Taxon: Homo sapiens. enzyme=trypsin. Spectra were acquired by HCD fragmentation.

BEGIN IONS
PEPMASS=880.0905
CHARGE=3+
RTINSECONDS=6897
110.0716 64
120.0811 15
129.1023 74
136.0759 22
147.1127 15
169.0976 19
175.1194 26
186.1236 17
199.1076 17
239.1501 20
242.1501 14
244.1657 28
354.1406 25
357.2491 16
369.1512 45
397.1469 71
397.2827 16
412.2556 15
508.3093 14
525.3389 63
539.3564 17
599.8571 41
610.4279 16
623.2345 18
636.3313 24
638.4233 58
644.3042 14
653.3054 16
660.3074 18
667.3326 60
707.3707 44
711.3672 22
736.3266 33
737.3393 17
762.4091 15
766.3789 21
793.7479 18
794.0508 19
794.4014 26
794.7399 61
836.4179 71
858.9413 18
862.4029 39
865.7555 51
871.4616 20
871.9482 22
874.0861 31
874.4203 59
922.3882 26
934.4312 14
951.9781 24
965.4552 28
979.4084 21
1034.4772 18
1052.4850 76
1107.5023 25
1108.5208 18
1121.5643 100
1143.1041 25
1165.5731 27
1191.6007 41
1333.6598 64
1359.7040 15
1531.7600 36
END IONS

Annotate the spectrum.
175.1194 [y1 +R]; 636.3313 [y6]; 707.3707 [y7 +A]; 836.4179 [y8 +E]; 965.4552 [y9 +E]; 1052.4850 [y10 +S]; 1165.5731 [y11 +L]; 1333.6598 [y13 +PA]; 667.3326 [y13++]; 1531.7600 [y15 +PT]; 766.3789 [y15++]; 858.9413 [y17++ +GK]; 951.9781 [y19++ +GE]; 1121.5643 [y22++ +PEI]; 397.1469 [b3 +[Carbamyl]-TDH]; 623.2345 [b5 +PE]; 736.3266 [b6 +I]; 922.3882 [b8 +GE]; 979.4084 [b9 +G]; 1107.5023 [b10 +K]; 653.3054 [b12++ +PT]; 1034.4772 [y10-H2O]; 644.3042 [b12-H2O++]; 369.1512 [a3]; 874.0861 [parent-H2O+++]; 874.4203 [parent-NH3+++]; 169.0976 [int. PA]; 186.1236 [int. GK]; 199.1076 [int. PT]; 110.0716 [imm(H)]

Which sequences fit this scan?
1. [Carbamyl]-TDHPEIGEGKPTPALSEEASSSSIR | very strong, 99%